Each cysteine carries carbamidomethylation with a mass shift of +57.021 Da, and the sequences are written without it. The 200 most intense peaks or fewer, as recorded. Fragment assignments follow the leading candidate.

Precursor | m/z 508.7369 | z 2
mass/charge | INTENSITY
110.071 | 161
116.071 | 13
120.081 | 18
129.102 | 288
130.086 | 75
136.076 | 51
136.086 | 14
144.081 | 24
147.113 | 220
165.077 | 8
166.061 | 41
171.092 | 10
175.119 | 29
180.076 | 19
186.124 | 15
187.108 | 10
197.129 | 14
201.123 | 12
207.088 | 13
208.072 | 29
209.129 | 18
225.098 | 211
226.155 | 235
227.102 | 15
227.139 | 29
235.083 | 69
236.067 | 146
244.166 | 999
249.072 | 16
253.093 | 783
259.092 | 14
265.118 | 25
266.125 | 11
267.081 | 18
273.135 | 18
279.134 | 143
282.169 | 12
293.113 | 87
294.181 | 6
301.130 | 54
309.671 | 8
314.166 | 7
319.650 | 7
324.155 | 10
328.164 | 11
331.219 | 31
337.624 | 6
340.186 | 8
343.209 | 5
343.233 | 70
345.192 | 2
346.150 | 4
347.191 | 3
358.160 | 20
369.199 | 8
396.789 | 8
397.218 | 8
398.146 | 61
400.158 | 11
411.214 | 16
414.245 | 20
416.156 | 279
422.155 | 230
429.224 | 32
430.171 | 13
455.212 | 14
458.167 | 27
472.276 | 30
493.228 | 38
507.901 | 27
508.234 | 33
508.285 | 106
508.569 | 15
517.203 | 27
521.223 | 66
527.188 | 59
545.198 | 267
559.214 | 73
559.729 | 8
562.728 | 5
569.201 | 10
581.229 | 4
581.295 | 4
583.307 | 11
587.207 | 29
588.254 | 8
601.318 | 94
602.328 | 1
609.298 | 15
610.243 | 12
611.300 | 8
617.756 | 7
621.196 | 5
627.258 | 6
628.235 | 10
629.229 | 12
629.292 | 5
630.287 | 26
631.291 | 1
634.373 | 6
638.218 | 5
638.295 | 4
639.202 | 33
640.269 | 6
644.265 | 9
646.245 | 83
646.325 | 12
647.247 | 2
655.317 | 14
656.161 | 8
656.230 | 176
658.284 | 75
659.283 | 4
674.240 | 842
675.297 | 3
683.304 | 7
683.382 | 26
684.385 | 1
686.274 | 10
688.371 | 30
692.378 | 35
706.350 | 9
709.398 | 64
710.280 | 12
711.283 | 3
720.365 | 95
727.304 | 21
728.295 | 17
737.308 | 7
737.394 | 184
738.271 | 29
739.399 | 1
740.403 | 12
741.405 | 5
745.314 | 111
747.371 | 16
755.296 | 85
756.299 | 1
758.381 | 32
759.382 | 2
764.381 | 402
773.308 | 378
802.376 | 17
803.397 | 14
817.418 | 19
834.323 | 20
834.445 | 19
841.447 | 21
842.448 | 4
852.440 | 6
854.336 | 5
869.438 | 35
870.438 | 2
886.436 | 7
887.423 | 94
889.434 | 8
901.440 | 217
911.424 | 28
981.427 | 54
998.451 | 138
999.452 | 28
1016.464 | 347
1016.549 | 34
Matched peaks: {"147.113": "y1", "244.166": "y2", "343.233": "y3", "472.276": "y4", "601.318": "y5", "764.381": "y6", "901.440": "y7", "253.093": "b2", "416.156": "b3", "545.198": "b4", "674.240": "b5", "337.624": "b5++", "773.308": "b6", "129.102": "y1-H2O", "130.086": "y1-NH3", "226.155": "y2-H2O", "227.139": "y2-NH3", "583.307": "y5-H2O", "235.083": "b2-H2O", "398.146": "b3-H2O", "527.188": "b4-H2O", "656.230": "b5-H2O", "755.296": "b6-H2O", "225.098": "a2", "517.203": "a4", "646.245": "a5", "745.314": "a6", "1016.464": "precursor", "197.129": "VP internal", "259.092": "EE internal", "265.118": "YE-CO internal", "273.135": "HY-CO internal", "293.113": "YE internal", "301.130": "HY internal", "358.160": "EEV internal", "422.155": "YEE internal", "430.171": "HYE internal", "455.212": "EEVP internal", "521.223": "YEEV internal", "559.214": "HYEE internal", "110.071": "imm. H", "136.076": "imm. Y", "647.247": "a5 iso1", "756.299": "b6-H2O iso1"}
Best candidate: DHYEEVPK
Chance of being right: 99%
Alternatives: n/a
Elemental formula: C45H65N11O16 | Backbone bonds with an ion: 7 of 7 | Precursor neutral mass: 1015.459 Da | Specificity: one end was not made by the enzyme

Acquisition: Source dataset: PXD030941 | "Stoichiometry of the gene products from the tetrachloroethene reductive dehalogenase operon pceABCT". The peptides come from proteins digested with trypsin. For these measurements the instrument was Orbitrap Exploris 480.